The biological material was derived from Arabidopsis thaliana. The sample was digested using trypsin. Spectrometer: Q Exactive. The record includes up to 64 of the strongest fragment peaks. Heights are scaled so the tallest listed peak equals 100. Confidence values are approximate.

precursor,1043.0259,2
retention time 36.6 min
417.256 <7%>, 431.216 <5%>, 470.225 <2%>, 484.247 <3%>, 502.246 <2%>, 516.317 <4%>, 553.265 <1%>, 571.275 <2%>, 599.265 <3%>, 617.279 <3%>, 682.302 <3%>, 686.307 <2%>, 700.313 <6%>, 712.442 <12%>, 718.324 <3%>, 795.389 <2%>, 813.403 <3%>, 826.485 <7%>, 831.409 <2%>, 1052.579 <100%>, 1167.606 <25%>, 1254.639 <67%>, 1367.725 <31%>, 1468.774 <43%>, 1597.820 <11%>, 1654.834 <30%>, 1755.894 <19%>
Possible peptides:
* DTITGETLSDPENPVVLER | high, 99%
Mods: none
Elemental formula: C88H145N23O35
Calculated monoisotopic mass: 2084.0273 Da
Share of listed intensity explained: 95%
Backbone bonds with an ion: 11 of 18
Precursor neutral mass: 2084.037 Da
Order not shown by the fragments: D1-I3, P11-E12, P14-V15, V16-R19
Assigned peaks:
  516.32 y4
  712.44 y6
  826.49 y7
  1052.58 y9
  1167.61 y10
  1254.64 y11
  1367.73 y12
  1468.77 y13
  1597.82 y14
  1654.83 y15
  1755.89 y16
  431.22 b4
  617.28 b6
  718.32 b7
  831.41 b8
  470.23 b5-H2O
  599.27 b6-H2O
  700.31 b7-H2O
  813.40 b8-H2O